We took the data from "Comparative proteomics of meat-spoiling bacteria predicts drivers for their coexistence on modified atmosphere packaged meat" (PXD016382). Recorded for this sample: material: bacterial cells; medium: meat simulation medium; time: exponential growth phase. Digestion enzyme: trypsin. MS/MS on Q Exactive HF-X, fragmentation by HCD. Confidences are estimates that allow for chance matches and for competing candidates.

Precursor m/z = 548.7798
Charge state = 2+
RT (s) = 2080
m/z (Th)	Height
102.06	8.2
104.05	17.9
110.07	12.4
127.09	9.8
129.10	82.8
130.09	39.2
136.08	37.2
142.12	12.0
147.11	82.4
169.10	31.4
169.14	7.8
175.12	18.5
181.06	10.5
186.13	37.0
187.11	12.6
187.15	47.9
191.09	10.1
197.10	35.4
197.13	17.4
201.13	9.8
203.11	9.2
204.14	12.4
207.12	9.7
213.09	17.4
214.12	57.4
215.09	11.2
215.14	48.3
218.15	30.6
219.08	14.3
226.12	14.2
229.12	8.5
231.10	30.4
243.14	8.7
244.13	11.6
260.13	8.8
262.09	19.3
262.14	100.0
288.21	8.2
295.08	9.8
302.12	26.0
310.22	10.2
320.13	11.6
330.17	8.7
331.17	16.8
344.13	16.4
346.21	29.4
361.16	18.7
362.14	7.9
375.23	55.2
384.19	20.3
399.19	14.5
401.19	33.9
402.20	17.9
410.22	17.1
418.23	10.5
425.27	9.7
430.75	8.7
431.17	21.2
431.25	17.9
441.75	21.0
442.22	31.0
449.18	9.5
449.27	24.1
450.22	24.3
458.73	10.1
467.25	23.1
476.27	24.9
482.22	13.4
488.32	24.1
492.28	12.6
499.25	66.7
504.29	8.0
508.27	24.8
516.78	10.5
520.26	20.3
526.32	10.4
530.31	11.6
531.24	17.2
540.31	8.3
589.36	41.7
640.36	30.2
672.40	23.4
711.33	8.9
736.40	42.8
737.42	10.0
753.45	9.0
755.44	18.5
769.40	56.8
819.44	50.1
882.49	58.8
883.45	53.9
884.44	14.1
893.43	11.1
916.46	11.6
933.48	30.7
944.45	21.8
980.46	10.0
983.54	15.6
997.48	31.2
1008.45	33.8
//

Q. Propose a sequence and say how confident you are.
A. VNM(+15.99)M(+15.99)TLLDK (confidence 0.99)

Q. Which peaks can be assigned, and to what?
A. M immonium 104.05 | y1-H2O 129.10 | y1-NH3 130.09 | y1 147.11 | a2 186.13 | b2-NH3 197.10 | b2 214.12 | y2-H2O 244.13 | y2 262.14 | b3-NH3 344.13 | b3 361.16 | y3 375.23 | y7-CH4SO^2+ 410.22 | y7^2+ 442.22 | y8-CH4SO^2+ 467.25 | y4 488.32 | y8^2+ 499.25 | p-CH4SO^2+ 516.78 | y5 589.36 | y6-CH4SO 672.40 | y6 736.40 | y7-CH4SO 819.44 | y7 883.45 | y8-CH4SO 933.48 | y8-NH3 980.46 | y8 997.48
Likely interfering peptide: LTIENTHLR (2+, m/z 548.82): y1 175.12 | b2 215.14 | y2 288.21 | y3 425.27 | y5 640.36 | y6 769.40 | y7 882.49 | y8 983.54